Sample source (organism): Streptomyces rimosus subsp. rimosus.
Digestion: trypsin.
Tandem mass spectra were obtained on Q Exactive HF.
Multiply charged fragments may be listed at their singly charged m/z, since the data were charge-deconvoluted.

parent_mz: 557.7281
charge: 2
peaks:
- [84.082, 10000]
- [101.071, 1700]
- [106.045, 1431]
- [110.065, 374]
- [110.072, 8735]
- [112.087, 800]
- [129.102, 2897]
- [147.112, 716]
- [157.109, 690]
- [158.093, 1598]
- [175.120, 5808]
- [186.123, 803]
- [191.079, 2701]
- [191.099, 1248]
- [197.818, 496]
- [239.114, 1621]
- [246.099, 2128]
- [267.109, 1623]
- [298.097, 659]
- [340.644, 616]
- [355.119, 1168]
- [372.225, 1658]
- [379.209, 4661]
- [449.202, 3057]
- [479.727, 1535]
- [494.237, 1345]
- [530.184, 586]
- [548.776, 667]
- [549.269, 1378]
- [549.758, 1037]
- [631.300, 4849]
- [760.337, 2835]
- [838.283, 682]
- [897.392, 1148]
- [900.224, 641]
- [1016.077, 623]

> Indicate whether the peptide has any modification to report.
Yes. To report: carbamidomethylation on C2.

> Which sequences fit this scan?
GC(+57.02)HEHDGFR (prob. 99%)

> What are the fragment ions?
Imm-H 110.072 | y1 175.120 | y5 631.300 | y3 379.209 | y7^2+ 449.202 | y6 760.337 | int HE 267.109 | int HE-CO 239.114 | y1-NH3 158.093 | y4 494.237 | b3 355.119 | y7 897.392 | Imm-R-NH3 112.087 | y1-H2O 157.109 | int C(+57.02)H 298.097

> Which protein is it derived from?
Pentachlorophenol 4-monooxygenase (pcpB2, A0ABY3YXK7), residues 78 to 86.